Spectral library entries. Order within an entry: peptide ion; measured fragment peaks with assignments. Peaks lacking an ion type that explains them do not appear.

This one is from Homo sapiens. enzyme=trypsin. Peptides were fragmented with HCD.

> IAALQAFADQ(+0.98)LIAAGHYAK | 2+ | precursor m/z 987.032
120.081 12% "Imm-F", 157.134 21% "a2"
185.128 64% "b2", 242.150 32% "LQ internal"
256.165 100% "b3", 313.186 31% "ALQ internal"
384.224 28% "AALQ internal", 518.273 20% "y4"
568.343 25% "b6", 575.290 39% "y5"
646.331 44% "y6", 717.368 68% "y7"
830.449 31% "y8", 943.525 23% "y9"
1072.574 31% "y10", 1187.600 55% "y11"
1258.638 71% "y12", 1405.705 89% "y13"
1476.742 76% "y14", 1587.764 28% "y15-NH3"
1604.806 34% "y15", 1605.808 37% "y15 13C"
How sure: confident

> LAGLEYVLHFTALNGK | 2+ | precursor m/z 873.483
129.102 17% "y1-H2O", 157.133 20% "a2"
185.128 33% "b2", 204.134 36% "y2"
242.149 80% "b3", 300.156 20% "GLE internal"
318.177 45% "y3", 371.192 19% "AGLE internal"
431.261 23% "y4", 484.277 19% "b5"
502.299 27% "y5", 603.348 33% "y6"
631.846 22% "y11 2+", 647.340 20% "b6"
746.405 25% "b7", 750.414 52% "y7"
781.424 34% "y14 2+", 816.940 29% "y15 2+"
817.446 32% "y15 2+ 13C", 864.964 29% "parent-NH3 2+"
887.471 100% "y8", 1000.557 95% "y9"
1099.630 31% "y10", 1100.631 34% "y10 13C"
1143.614 16% "b10", 1244.672 20% "b11"
1262.686 55% "y11", 1391.732 38% "y12"
How sure: confident

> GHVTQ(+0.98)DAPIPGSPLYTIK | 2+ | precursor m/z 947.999
147.113 7% "y1", 167.093 8% "a2"
195.087 65% "b2", 294.156 47% "b3"
361.240 7% "y3", 395.205 12% "b4"
524.244 10% "b5", 524.310 9% "y4"
615.311 9% "PGSPLY internal", 639.274 26% "b6"
682.314 12% "a7", 692.294 11% "b7-H2O"
710.306 57% "b7", 734.442 23% "y6"
807.361 9% "b8", 878.490 6% "y8"
892.446 8% "a9", 920.447 44% "b9"
938.980 7% "parent-H2O 2+", 957.532 6% "y9-H2O"
975.548 100% "y9", 1161.560 12% "b12"
1185.686 70% "y11", 1256.721 28% "y12"
1371.745 17% "y13", 1500.798 10% "y14"
1601.849 29% "y15", 1700.900 7% "y16"
1701.904 9% "y16 13C"
How sure: confident

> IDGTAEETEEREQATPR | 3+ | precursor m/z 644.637
201.123 13% "a2", 214.118 17% "y4-NH3 2+"
229.119 18% "b2", 493.756 9% "y8 2+"
608.799 12% "y10 2+", 664.314 4% "y11-H2O 2+"
673.322 23% "y11 2+", 737.837 28% "y12 2+"
738.343 32% "y12 2+ 13C", 773.359 50% "y13 2+"
823.884 13% "y14 2+", 843.390 9% "y15-H2O 2+"
852.394 88% "y15 2+", 900.900 12% "y16-H2O 2+"
901.405 26% "y16-H2O 2+ 13C", 909.908 100% "y16 2+"
How sure: confident